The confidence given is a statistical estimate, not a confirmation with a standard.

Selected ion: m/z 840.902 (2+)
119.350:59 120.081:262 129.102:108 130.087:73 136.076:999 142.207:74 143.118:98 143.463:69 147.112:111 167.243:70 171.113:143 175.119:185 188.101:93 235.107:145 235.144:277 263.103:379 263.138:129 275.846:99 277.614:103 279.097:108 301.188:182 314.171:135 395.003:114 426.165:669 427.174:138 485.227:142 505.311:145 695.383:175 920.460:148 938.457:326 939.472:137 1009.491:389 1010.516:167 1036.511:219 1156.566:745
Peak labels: 136.076 [immonium Y] | 1156.566 [y10] | 426.165 [b3] | 1009.491 [y9] | 263.103 [b2] | 938.457 [y8] | 235.144 [int(YV-CO)] | 120.081 [immonium F] | 235.107 [a2] | 263.138 [int(YV)] | 147.112 [y1] | 129.102 [y1-H2O] | 279.097 [int(DY)] | 130.087 [y1-NH3]
Proposed peptide: FDYVFAENGTVQYK
Conf.: 0.99
Competing matches: none
Calculated mass: 1679.7831 Da
Intensity explained: 64%
Bonds covered: 6 of 13
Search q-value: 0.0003
Source protein: Phosphomannomutase 1 (Pmm1, O35621)
Protein's organism: Mus musculus
Observed mass: 1679.789 Da

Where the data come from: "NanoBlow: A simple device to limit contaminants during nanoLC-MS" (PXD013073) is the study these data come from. Organism: Mus musculus. Sample details: material: brain tryptic digest; dose: 100 ng peptide injected. Proteins were subjected to digestion with trypsin. Acquired on Q Exactive with HCD.